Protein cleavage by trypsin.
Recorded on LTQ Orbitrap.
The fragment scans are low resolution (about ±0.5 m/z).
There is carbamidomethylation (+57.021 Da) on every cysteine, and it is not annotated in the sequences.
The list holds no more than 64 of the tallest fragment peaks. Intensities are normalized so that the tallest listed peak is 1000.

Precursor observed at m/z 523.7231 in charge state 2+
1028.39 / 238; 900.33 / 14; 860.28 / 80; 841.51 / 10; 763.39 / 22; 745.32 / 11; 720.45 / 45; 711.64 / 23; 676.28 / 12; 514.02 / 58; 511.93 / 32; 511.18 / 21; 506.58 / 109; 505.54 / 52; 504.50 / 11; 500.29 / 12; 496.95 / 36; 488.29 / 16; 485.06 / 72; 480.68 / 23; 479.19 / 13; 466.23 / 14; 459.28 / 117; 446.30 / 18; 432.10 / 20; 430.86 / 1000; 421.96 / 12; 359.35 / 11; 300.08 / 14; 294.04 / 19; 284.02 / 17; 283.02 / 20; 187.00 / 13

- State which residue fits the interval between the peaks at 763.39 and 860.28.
  The residue mass of proline (P) is 97.05, which matches the gap of 96.89.

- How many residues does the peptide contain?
  It contains 10 residues.

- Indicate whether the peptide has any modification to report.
  Modifications to report: none.

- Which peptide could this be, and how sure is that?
  DAPSNDDANK - confident

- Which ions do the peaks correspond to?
  b(2) = 187.00; y(8) 2+ = 430.86; b(5) = 485.06; y(7) = 763.39; y(8) = 860.28

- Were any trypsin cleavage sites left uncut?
  No missed sites.

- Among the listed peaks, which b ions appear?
  b2 and b5.

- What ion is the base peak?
  It is y(8) 2+ at m/z 430.86: the last 8 residues (PSNDDANK), charge 2+.